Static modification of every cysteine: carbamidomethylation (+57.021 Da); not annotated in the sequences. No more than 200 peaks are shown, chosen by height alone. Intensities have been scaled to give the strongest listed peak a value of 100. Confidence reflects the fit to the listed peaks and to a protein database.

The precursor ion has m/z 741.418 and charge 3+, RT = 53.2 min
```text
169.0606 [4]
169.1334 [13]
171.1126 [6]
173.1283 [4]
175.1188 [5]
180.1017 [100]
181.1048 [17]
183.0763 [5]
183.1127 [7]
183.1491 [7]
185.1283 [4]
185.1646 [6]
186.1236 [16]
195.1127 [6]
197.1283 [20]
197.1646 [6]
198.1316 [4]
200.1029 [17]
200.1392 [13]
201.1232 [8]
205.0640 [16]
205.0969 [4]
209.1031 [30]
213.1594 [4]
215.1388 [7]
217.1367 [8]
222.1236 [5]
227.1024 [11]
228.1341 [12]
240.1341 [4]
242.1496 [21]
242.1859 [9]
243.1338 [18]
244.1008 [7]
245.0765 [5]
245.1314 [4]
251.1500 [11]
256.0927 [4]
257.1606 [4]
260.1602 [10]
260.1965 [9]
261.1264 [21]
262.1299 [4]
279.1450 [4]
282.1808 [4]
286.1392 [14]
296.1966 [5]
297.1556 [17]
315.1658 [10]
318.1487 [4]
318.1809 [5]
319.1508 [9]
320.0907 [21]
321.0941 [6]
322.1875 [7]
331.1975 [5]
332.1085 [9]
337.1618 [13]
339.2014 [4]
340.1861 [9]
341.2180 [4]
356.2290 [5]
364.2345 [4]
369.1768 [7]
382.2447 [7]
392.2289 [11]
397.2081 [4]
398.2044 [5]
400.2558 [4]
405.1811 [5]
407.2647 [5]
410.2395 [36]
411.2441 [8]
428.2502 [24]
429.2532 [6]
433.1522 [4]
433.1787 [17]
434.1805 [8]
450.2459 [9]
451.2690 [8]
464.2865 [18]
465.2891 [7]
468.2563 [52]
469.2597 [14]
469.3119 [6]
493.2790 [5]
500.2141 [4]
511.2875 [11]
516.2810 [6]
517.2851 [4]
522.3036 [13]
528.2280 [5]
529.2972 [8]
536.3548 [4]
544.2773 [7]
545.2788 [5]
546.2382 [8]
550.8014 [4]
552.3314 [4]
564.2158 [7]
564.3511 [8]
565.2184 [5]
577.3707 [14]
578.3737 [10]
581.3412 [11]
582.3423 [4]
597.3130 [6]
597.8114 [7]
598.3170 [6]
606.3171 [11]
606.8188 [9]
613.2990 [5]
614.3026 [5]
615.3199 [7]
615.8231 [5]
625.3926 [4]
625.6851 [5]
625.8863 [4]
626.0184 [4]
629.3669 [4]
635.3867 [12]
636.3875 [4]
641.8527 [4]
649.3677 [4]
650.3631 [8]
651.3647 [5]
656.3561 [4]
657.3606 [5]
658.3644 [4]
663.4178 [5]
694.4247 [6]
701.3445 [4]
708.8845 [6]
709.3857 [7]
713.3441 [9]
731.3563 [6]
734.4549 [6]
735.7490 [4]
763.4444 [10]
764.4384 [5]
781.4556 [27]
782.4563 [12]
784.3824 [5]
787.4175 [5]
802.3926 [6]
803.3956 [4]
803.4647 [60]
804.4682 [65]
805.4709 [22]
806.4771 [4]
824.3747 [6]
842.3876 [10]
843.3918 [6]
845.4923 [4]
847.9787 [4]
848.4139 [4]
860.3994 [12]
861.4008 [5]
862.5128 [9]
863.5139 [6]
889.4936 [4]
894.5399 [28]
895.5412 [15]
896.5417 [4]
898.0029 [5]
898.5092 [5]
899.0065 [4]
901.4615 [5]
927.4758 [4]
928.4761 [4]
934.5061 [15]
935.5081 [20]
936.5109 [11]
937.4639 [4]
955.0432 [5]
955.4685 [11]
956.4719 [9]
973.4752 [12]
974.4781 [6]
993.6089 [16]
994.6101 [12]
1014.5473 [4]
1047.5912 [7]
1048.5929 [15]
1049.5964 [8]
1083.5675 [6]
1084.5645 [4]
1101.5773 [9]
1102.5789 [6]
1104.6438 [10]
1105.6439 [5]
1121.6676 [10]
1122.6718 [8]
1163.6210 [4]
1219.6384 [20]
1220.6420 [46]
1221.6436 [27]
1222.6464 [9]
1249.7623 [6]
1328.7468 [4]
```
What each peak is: 260.1602 is y2, 331.1975 is y3, 468.2563 is y4, 581.3412 is y5, 694.4247 is y6, 781.4556 is y7, 894.5399 is y8, 993.6089 is y9, 1121.6676 is y10, 1249.7623 is y11, 898.0029 is y16^2, 315.1658 is b3, 428.2502 is b4, 529.2972 is b5, 731.3563 is b7, 860.3994 is b8, 973.4752 is b9, 1101.5773 is b10, 615.3199 is b11^2, 242.1496 is y2-H2O, 243.1338 is y2-NH3, 450.2459 is y4-H2O, 339.2014 is y6-NH3^2, 763.4444 is y7-H2O, 1104.6438 is y10-NH3, 552.3314 is y10-H2O^2, 889.4936 is y16-NH3^2, 169.0606 is b2-H2O, 297.1556 is b3-H2O, 410.2395 is b4-H2O, 511.2875 is b5-H2O, 713.3441 is b7-H2O, 842.3876 is b8-H2O, 955.4685 is b9-H2O, 1083.5675 is b10-H2O, 606.3171 is b11-H2O^2, 400.2558 is a4, 735.7490 is parent-NH3^3, 322.1875 is internal IHA, 332.1085 is internal SDE, 337.1618 is internal HAQ, 341.2180 is internal QVI, 356.2290 is internal KQV, 364.2345 is internal LIH, 451.2690 is internal SLIH, 469.3119 is internal IKQV, 411.2441 is b4-H2O M+1, 429.2532 is b4 M+1, 469.2597 is y4 M+1, 582.3423 is y5 M+1, 606.8188 is b11-H2O^2 M+1, 615.8231 is b11^2 M+1, 782.4563 is y7 M+1, 843.3918 is b8-H2O M+1, 861.4008 is b8 M+1, 895.5412 is y8 M+1, 896.5417 is y8 M+2, 898.5092 is y16^2 M+1, 899.0065 is y16^2 M+2, 956.4719 is b9-H2O M+1, 974.4781 is b9 M+1, 994.6101 is y9 M+1, 1084.5645 is b10-H2O M+1, 1102.5789 is b10 M+1, 1105.6439 is y10-NH3 M+1, 1122.6718 is y10 M+1
Potential peptides:
1. EGKLTSDEIKQVISLIHAQL	99%
Modifications: none | Explained intensity: 34% | Backbone bonds with an ion: 15 of 19 | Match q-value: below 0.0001 | Source protein: Exported protein (VSAL_I0430, B6ELQ2) | Protein's organism: Aliivibrio salmonicida | Neutral mass: 2221.232 Da
Likely interfering peptide: IM(+15.99)GDLMPELGFLK/2 at m/z 740.38, with 260.1965 is y2, 261.1264 is b2, 318.1487 is b3, 407.2647 is y3, 464.2865 is y4, 577.3707 is y5, 803.4647 is y7, 934.5061 is y8, 1047.5912 is y9, 1219.6384 is y11

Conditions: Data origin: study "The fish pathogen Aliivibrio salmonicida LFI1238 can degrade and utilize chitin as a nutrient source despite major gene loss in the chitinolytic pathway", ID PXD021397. Species: Aliivibrio salmonicida LFI1238. The study tests whether the fish pathogen Aliivibrio salmonicida LFI1238 can degrade and use chitin despite gene decay in its chitinolytic pathway. Proteomics was done on cultures grown on beta-chitin as the sole carbon source, split into supernatant, cell pellet and substrate-bound fractions, to detect the chitinase and lytic polysaccharide monooxygenases. Sample details: strain: LFI1238; medium: minimal medium with 1% beta-chitin as sole carbon source; time: mid-exponential phase. The digestion used trypsin. Fragment spectra were generated by HCD and measured on Q Exactive.